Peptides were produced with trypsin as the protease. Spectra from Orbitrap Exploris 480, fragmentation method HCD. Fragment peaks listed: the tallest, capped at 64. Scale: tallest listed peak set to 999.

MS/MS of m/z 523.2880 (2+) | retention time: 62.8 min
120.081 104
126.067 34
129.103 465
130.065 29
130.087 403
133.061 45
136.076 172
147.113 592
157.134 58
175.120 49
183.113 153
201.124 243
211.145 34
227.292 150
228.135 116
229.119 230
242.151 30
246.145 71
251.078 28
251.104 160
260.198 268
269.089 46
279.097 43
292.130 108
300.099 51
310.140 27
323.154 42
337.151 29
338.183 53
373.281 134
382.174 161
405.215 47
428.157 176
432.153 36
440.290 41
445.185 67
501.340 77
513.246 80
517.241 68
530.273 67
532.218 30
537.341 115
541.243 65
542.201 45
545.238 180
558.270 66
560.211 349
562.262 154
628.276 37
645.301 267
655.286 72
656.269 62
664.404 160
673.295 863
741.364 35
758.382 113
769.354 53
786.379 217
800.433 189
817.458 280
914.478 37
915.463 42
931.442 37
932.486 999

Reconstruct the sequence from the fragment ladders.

The precursor at m/z 523.2880 with charge 2+ has a neutral mass of 1044.561 Da.

The y-ion series, read from the C-terminus, with a start of 19.018 (water plus a proton):
y1 147.113: +128.095 = K
y2 260.198: +113.085 = L/I
y3 373.281: +113.083 = L/I
y4 501.340: +128.059 = Q
y5 664.404: +163.064 = Y
y6 817.458: +153.054 = H(+15.99)
y7 932.486: +115.028 = D
Difference between MH+ and the last y ion: 113.08 = L/I

The b-ion series, read from the N-terminus, with a start of 1.007 (one proton):
b2 229.119: +228.112 = maybe D + L/I, or E + V, or M + P; order not shown
b3 382.174: +153.055 = H(+15.99)
b4 545.238: +163.064 = Y
b5 673.295: +128.057 = Q
b6 786.379: +113.084 = L/I
Difference between MH+ less water and the last b ion: 241.18 = maybe K + L/I; order not shown

Sequence matched: LDH(ox)YQILK (theoretical mass 1044.560 Da). The mass differences alone cannot distinguish L from I.

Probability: 0.90
Peak annotations:
- y7, 932.486
- b5, 673.295
- y1, 147.113
- y1-H2O, 129.103
- y1-NH3, 130.087
- internal-DH(ox)YQ, 560.211
- y6, 817.458
- y2, 260.198
- a5, 645.301
- a2, 201.124
- b2, 229.119
- b6, 786.379
- y6-NH3, 800.433
- b4, 545.238
- imm(Y), 136.076
- b3, 382.174
- y5, 664.404
- y3, 373.281
- a6, 758.382
- internal-YQ, 292.130
- y4, 501.340
- b5-H2O, 655.286
- a4, 517.241
- internal-H(ox)YQ, 445.185
- internal-H(ox)YQI, 558.270
- b5-NH3, 656.269
- b6-NH3, 769.354
- internal-YQI, 405.215
- internal-DH(ox), 269.089
- y7-NH3, 915.463
- y7-H2O, 914.478
- internal-DH(ox)Y, 432.153
- internal-QI, 242.151
- b5^2, 337.151